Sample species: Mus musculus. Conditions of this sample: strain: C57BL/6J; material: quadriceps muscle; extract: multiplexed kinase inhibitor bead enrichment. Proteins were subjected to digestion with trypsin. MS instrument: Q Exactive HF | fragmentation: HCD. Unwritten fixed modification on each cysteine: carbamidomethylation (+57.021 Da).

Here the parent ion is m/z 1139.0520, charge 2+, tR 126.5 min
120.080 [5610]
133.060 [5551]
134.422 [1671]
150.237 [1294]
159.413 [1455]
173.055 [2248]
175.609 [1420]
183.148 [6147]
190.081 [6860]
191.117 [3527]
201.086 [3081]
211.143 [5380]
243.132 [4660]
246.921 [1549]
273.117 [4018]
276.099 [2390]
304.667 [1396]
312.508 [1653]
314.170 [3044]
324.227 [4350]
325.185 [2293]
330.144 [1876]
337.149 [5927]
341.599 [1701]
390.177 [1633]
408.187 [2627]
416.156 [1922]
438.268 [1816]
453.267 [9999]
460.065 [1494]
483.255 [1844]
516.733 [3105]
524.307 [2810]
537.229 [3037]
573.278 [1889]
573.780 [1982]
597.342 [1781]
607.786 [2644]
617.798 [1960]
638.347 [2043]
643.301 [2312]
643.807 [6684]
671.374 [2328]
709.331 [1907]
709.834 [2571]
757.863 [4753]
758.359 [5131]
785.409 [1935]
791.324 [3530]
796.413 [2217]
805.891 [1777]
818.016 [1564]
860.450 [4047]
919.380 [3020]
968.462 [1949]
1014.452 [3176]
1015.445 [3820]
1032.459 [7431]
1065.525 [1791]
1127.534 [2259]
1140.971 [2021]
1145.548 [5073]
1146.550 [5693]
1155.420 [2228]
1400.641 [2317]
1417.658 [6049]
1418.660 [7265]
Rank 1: M(ox)QGTLEDQIISANPLLEAFGN
Match confidence: very high, 99%
Molecular formula: C98H157N25O35S
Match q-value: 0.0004
Residues whose order the peaks leave open: M1-Q2, G3-D7, S11-N13, P14-L16
Fragment annotation:
- imm. F, 120.080
- y1, 133.060
- y2-17, 173.055
- y2, 190.081
- int SAN, 273.117
- b2, 276.099
- int LEA, 314.170
- int PLL, 324.227
- int NPL, 325.185
- y3, 337.149
- y4-18, 390.177
- y4, 408.187
- b4-18, 416.156
- int NPLL, 438.268
- int PLLE, 453.267
- b5-64, 483.255
- int PLLEA, 524.307
- y5, 537.229
- int PLLEAF, 671.374
- b7, 791.324
- y8, 860.450
- b8, 919.380
- b9-64, 968.462
- b9-18, 1014.452
- b9-17, 1015.445
- b9, 1032.459
- b10-18, 1127.534
- b10, 1145.548
- b10 isotope, 1146.550
- b13-17, 1400.641
- b13, 1417.658
- b13 isotope, 1418.660